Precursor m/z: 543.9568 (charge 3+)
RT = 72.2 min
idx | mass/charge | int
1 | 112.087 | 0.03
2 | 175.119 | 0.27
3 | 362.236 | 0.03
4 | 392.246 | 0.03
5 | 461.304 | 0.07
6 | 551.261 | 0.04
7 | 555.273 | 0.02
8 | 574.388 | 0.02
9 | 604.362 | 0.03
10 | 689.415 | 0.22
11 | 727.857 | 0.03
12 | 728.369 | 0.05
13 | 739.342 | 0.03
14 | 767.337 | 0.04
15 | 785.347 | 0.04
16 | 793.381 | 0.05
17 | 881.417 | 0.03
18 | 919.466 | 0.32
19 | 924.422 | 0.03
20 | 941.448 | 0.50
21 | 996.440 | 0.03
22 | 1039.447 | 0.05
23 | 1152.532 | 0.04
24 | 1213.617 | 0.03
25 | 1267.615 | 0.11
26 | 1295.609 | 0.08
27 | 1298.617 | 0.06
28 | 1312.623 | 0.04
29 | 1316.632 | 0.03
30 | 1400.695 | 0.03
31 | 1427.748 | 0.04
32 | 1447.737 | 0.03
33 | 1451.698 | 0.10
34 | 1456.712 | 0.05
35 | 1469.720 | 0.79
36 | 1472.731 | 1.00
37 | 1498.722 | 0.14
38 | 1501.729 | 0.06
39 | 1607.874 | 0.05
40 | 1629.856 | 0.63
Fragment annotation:
175.119,y1 +R
919.466,y8
362.236,b1 +[+304.2071]-G
461.304,b2 +V
574.388,b3 +I
1213.617,b9
1039.447,y9-NH3
1152.532,y10-NH3
1629.856,prec
112.087,imm R-NH3
First choice: [+304.2071]-GVIDMGNSLIER plus a sodium ion in place of a proton (+21.982 Da), site not determined, probability 0.90
Precursor neutral mass: 1628.849 Da

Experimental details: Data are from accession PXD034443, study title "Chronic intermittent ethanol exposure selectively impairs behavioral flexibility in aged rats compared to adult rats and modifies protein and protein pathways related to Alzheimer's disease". Taxonomy: Rattus norvegicus. Sample details: material: hippocampus; time: aged (70 weeks old at start); tmt mix: ethanol gavage and water gavage rats; fraction: 1. The proteins underwent trypsin digestion. The spectra were recorded on Q Exactive HF.